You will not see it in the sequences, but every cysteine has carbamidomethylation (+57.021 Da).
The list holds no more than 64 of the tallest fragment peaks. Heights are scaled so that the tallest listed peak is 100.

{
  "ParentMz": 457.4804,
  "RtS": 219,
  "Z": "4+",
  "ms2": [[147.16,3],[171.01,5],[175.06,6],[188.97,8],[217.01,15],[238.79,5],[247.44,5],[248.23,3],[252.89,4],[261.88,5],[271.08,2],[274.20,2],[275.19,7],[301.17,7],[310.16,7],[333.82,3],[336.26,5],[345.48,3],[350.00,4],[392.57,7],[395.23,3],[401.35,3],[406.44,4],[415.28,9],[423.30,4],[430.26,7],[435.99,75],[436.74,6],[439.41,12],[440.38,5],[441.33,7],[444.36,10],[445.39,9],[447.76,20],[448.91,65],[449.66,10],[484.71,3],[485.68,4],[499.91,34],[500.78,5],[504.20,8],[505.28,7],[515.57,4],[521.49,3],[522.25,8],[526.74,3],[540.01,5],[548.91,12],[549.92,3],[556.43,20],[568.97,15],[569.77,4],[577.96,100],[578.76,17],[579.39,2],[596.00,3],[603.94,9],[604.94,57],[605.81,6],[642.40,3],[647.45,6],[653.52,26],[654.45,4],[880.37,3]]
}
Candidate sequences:
1. QHQQPPLSQQQQHSR [99%]
Modified residues: none
Elemental formula: C75H119N29O25
Theoretical neutral mass: 1825.8932 Da
Explained intensity: 48%
Backbone bonds with an ion: 5 of 14
Protein match: Uncharacterized protein (Tb08.5H5.480, Q57UJ2)
Species: Trypanosoma brucei
Measured neutral mass: 1825.892 Da
Ions assigned: 175.06 -> y1, 499.91 -> y8 2+, 556.43 -> y9 2+, 604.94 -> y10 2+, 653.52 -> y11 2+, 435.99 -> y11 3+, 522.25 -> b4, 415.28 -> b7 2+, 504.20 -> b4-H2O, 449.66 -> b8-H2O 2+, 577.96 -> b10-H2O 2+

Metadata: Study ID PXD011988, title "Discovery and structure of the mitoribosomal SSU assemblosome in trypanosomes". Taxonomy: Trypanosoma brucei brucei TREU927. Conditions of this sample: strain: TREU927; material: affinity-purified mitoribosomal small subunit assembly intermediate. Protein digestion was performed with trypsin. Acquired on LTQ Orbitrap Elite. MS2 resolution: low (0.5 m/z tolerance).